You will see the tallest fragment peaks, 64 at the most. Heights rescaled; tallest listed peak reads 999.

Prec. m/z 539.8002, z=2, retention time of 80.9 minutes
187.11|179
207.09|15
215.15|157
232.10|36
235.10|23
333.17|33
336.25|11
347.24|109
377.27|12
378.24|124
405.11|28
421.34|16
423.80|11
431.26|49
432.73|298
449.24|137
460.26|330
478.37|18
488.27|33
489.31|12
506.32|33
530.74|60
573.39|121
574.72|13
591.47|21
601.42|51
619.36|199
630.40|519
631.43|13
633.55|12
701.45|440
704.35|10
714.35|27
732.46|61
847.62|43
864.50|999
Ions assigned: y(2) +GR at 232.10; y(3) +D at 347.24; y(4) +I at 460.26; y(5) +I at 573.39; y(6) +G at 630.40; y(7) +A at 701.45; y(8) +Y at 864.50; y(8)(2+) at 432.73; b(2) +TL at 215.15; b(3) +Y at 378.24; b(4) +A at 449.24; b(5) +G at 506.32; b(6) +I at 619.36; b(7) +I at 732.46; b(8) +D at 847.62; b(4)-H2O at 431.26; b(5)-H2O at 488.27; b(6)-H2O at 601.42; b(7)-H2O at 714.35; a(2) at 187.11; a(6) at 591.47; precursor-H2O(2+) at 530.74; b(5)-H2O M+1 at 489.31; y(6) M+1 at 631.43
Sequences that fit:
1) TLYAGIIDGR, secure
Modifications: none
Formula: C48H79N13O15
Theoretical neutral mass: 1077.5819 Da
Precursor mass error: +3.7 ppm
Bonds covered: 7 of 9
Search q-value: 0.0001
Species: Staphylococcus aureus

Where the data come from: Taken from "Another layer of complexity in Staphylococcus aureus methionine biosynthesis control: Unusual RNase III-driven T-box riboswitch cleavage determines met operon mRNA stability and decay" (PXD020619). The origin of the sample is Staphylococcus aureus subsp. aureus str. Newman. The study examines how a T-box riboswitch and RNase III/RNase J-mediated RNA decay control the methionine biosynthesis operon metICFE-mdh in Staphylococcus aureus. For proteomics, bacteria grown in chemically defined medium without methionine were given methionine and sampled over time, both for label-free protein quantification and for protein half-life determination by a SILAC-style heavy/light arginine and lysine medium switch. Glass-bead lysis, TCEP reduction, iodoacetamide alkylation, tryptic in-solution digest, C18 ZipTip desalting; nanoLC (20 cm C18, 180 min acetonitrile gradient) on Orbitrap Elite/Velos Pro, full scan at 60,000 resolution, top-20 CID MS/MS in ion trap. The proteins underwent trypsin digestion. The technique used to fragment the peptides was CID. Fragment masses are of low resolution, good to about 0.5 m/z.